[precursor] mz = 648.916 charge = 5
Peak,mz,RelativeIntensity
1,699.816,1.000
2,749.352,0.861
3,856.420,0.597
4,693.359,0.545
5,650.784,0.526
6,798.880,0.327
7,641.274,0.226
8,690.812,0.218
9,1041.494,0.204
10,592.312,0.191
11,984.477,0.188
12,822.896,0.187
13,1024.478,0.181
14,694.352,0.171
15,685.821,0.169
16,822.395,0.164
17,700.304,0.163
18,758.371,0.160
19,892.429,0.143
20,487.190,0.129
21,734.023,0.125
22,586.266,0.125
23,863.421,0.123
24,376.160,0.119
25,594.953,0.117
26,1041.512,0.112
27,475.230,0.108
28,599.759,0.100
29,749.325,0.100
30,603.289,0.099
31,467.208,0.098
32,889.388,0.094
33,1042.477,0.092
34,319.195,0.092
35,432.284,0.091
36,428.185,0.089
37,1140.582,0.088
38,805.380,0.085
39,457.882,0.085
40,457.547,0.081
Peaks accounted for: y(3) (319.195), y(4) (432.284), y(5) (592.312), y(6) (693.359), y(7) (856.420), y(8) (984.477), y(9) (1041.512), y(10) (1140.582), y(14)^2 (758.371), y(15)^2 (822.395), b(9)^2 (599.759), b(11)^2 (699.816), b(12)^2 (749.352), b(13)^2 (798.880), y(9)-NH3 (1024.478), y(16)-NH3^2 (863.421), b(10)-H2O^2 (641.274), b(11)-H2O^2 (690.812), b(18)-H2O^2 (1041.494), internal-GFGN (376.160), y(15)^2 13C (822.896)
First choice: RHNM(ox)KPEEC(cam)TVVVQGFGNVGQYTC(cam)LTAK selected as M+1
Certainty: good
Also possible: none
PTMs: oxidation on M4, carbamidomethylation on C9 and carbamidomethylation on C24
Molecular formula: C137H219N41O44S3
Calculated monoisotopic mass: 3238.5322 Da
Bonds covered: 13 of 27
Protein's organism: Candidatus Lokiarchaeum
Residues the ladder does not order: R1-C9, T10-V11, G15-N18, T26-K28

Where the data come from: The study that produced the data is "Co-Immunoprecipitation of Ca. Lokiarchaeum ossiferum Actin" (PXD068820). The material is from Candidatus Lokiarchaeum ossiferum. The sample: material: formaldehyde-crosslinked cell lysate; treatment: IgG beads (control); extract: immunoprecipitation, on-bead digest. The peptides result from digestion with trypsin. The instrument in this experiment was timsTOF HT.